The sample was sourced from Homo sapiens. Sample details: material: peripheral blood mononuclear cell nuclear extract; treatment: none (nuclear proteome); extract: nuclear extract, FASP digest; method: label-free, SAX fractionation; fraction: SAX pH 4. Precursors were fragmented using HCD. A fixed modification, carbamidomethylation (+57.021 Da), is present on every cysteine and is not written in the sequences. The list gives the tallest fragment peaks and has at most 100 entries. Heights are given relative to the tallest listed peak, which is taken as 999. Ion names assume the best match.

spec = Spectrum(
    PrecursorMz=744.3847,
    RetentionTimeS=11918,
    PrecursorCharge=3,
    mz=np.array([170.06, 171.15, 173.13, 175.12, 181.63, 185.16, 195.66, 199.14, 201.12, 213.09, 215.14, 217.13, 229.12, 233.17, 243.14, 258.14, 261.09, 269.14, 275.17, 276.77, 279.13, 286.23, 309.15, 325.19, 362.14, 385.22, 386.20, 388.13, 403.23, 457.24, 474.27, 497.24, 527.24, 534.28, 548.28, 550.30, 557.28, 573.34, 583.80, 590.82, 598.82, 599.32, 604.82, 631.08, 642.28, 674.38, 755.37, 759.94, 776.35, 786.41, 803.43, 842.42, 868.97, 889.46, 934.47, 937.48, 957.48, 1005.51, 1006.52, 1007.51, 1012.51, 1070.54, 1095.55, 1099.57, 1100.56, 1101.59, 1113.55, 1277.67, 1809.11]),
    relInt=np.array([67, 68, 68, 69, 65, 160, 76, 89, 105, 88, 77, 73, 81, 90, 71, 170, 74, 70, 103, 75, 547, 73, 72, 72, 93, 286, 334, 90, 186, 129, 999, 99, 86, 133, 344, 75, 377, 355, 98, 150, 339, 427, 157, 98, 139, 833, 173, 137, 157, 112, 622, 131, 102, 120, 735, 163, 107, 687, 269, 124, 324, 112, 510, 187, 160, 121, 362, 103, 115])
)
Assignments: 275.17 y2; 403.23 y3; 474.27 y4; 573.34 y5; 674.38 y6; 803.43 y7; 934.47 y8; 1005.51 y9; 642.28 b5; 755.37 b6; 1012.51 b9; 1113.55 b10; 557.28 b10^2+; 258.14 y2-NH3; 385.22 y3-H2O; 386.20 y3-NH3; 457.24 y4-NH3; 1100.56 y10-H2O; 937.48 b8-H2O; 1095.55 b10-H2O; 548.28 b10-H2O^2+; 604.82 b11-H2O^2+; 233.17 a2; 173.13 int LS-CO; 201.12 int LS; 215.14 int TL; 229.12 int DL; 243.14 int LE; 261.09 int ME; 362.14 int MET
Potential peptides:
1. FLEHDLSLGTLAMETVAQQK	0.99
Monoisotopic mass: 2230.1304 Da; Precursor mass error: +0.9 ppm; Bond coverage: 12 of 19; Source protein: GEM-interacting protein (GMIP, Q9P107); Position in protein: 155-174; Protein's organism: Homo sapiens; Precursor neutral mass: 2230.132 Da; Residues whose order the peaks leave open: F1-D5, S7-G9, Q19-K20